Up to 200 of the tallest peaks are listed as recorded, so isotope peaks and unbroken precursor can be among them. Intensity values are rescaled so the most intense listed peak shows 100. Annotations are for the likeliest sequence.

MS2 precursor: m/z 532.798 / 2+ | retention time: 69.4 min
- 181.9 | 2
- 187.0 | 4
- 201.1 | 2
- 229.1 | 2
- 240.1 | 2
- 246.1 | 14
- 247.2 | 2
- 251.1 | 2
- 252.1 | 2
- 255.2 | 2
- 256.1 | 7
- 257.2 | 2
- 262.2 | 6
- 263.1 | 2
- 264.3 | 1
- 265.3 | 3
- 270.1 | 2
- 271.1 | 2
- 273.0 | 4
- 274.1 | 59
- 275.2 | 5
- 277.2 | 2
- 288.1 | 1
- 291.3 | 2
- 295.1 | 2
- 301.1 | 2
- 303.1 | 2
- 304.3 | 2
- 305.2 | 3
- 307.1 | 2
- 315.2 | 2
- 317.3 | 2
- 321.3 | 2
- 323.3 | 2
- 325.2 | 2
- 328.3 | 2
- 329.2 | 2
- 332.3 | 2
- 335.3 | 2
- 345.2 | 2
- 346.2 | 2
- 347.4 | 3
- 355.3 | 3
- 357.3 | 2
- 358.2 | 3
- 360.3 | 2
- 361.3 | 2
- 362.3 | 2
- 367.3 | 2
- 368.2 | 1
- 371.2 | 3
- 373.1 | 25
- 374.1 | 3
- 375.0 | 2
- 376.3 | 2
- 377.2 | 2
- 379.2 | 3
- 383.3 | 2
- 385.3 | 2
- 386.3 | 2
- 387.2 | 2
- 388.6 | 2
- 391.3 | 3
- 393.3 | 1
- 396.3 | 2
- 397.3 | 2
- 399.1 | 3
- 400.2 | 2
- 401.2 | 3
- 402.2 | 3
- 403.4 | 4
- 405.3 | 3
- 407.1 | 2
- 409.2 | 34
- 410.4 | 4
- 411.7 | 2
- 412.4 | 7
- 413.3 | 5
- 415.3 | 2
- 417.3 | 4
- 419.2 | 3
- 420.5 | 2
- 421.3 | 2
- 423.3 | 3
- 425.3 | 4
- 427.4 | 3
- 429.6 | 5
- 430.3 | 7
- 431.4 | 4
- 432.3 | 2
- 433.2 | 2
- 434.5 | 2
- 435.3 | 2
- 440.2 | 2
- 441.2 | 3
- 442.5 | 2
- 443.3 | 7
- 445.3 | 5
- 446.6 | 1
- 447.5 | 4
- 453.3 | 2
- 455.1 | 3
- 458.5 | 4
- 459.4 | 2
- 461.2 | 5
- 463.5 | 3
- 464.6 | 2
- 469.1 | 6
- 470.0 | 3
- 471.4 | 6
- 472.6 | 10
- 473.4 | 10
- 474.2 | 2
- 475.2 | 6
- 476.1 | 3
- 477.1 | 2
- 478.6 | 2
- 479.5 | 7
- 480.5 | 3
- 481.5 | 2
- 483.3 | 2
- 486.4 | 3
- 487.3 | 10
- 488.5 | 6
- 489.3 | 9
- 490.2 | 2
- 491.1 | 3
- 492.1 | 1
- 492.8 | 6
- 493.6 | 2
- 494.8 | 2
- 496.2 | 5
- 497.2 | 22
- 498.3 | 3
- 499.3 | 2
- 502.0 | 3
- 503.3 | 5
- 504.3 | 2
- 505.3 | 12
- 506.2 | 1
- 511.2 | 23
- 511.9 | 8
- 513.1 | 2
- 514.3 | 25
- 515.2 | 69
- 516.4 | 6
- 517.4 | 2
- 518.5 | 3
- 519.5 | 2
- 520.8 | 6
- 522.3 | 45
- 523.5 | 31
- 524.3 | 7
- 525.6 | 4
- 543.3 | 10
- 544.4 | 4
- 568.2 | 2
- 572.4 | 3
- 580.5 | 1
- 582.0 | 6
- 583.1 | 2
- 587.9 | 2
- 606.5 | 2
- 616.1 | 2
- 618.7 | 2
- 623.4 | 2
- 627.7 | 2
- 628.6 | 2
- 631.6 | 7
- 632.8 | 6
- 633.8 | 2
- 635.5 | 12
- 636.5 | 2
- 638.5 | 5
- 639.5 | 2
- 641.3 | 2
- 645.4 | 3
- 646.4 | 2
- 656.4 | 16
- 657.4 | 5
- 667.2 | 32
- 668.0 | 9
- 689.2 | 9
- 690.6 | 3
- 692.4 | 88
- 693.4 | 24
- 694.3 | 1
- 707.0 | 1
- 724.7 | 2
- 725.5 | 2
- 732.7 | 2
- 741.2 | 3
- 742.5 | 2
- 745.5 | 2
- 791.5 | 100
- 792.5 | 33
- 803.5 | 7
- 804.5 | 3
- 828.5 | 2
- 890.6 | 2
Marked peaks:
262.2	y2
409.2	y3
522.3	y4
635.5	y5
692.4	y6
791.5	y7
489.3	y8++
274.1	b2
373.1	b3
543.3	b5
656.4	b6
803.5	b7
890.6	b8
505.3	y4-NH3
256.1	b2-H2O
246.1	a2
374.1	b3 iso1
410.4	y3 iso1
506.2	y4-NH3 iso1
544.4	b5 iso1
636.5	y5 iso1
657.4	b6 iso1
693.4	y6 iso1
792.5	y7 iso1
804.5	b7 iso1
Potential peptides: {"SWVGLIFSR": "very high"}
PTMs: none | Intensity explained: 43% | Cleavages seen: 8 of 8 | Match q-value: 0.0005 | Measured neutral mass: 1063.581 Da

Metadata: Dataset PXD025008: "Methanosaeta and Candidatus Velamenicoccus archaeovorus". Experimental condition: run type: fraction series; organism: Methanosaeta and Candidatus Velamenicoccus archaeovorus (enrichment culture); material: cells; medium: methanogenic medium with limonene as carbon source; fraction: gel slice 02. Digestion: trypsin. Spectra from LTQ Orbitrap Velos, fragmentation method CID. Fragment m/z values are accurate only to about 0.5.